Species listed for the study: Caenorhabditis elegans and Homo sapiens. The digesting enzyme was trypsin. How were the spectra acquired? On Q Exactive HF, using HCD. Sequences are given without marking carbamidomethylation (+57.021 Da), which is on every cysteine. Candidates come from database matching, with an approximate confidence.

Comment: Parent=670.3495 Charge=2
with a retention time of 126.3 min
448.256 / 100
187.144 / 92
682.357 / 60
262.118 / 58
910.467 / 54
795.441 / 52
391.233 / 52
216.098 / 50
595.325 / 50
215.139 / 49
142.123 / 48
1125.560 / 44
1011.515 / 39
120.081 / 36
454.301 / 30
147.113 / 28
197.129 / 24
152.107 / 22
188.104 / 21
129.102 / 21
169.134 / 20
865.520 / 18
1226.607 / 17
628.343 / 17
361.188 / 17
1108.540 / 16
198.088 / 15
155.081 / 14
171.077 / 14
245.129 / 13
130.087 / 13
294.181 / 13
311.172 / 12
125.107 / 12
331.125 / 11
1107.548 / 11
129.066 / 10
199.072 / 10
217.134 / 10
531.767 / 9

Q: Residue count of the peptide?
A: The peptide has 11 residues.

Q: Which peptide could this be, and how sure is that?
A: QLSESIKEMFK
Assignment confidence: good
Other candidates: QSLESIKEMFK, speculative

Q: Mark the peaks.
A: y1+ +K (147.113); y2+ +F (294.181); y5+ +KEM (682.357); y6+ +I (795.441); y8+ +ES (1011.515); y1-H2O+ (129.102); y1-NH3+ (130.087); b3-H2O+ (311.172); immonium F (120.081)

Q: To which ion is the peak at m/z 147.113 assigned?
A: You are looking at y1+ at m/z 147.113, which corresponds to the last residue (K), charge 1+.

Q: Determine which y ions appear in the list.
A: y1, y2, y5, y6 and y8.